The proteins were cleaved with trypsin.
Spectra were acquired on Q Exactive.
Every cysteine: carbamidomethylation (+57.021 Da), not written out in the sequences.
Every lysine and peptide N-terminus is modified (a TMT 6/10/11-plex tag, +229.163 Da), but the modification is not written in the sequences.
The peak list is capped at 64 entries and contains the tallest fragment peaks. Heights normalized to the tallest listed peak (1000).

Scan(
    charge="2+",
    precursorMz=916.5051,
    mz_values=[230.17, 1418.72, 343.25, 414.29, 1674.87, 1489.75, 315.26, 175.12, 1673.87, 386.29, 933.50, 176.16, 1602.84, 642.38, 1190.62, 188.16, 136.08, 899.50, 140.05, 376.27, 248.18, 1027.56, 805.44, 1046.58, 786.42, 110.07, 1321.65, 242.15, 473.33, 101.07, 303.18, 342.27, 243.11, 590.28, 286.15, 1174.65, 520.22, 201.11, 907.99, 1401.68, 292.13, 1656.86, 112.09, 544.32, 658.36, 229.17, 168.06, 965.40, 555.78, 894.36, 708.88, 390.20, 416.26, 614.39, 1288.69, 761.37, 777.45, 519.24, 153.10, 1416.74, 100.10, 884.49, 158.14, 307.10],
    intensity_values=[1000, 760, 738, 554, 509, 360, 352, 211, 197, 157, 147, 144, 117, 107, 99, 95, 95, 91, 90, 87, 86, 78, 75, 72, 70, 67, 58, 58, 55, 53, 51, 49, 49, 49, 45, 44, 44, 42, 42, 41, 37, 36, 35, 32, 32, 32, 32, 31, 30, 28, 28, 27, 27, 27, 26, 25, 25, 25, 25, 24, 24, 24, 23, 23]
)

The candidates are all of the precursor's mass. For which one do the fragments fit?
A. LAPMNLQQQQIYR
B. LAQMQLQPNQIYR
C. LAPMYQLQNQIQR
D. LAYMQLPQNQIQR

Pick C, LAPMYQLQNQIQR.

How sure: 0.99
Identified fragments:
| m/z | ion |
|---|---|
| 175.12 | y1 |
| 303.18 | y2 |
| 416.26 | y3 |
| 544.32 | y4 |
| 658.36 | y5 |
| 786.42 | y6 |
| 899.50 | y7 |
| 1027.56 | y8 |
| 1190.62 | y9 |
| 1321.65 | y10 |
| 1418.72 | y11 |
| 1489.75 | y12 |
| 343.25 | b1 |
| 414.29 | b2 |
| 642.38 | b4 |
| 805.44 | b5 |
| 933.50 | b6 |
| 1046.58 | b7 |
| 1174.65 | b8 |
| 1288.69 | b9 |
| 1416.74 | b10 |
| 286.15 | y2-NH3 |
| 1401.68 | y11-NH3 |
| 315.26 | a1 |
| 386.29 | a2 |
| 614.39 | a4 |
| 777.45 | a5 |
| 907.99 | p-NH3^2+ |
| 242.15 | int QL |
| 243.11 | int QN |
| 292.13 | int YQ |
| 520.22 | int PMYQ |
| 761.37 | int PMYQLQ |
| 101.07 | immonium Q |
| 112.09 | immonium R-NH3 |
| 136.08 | immonium Y |
| 230.17 | tag ion |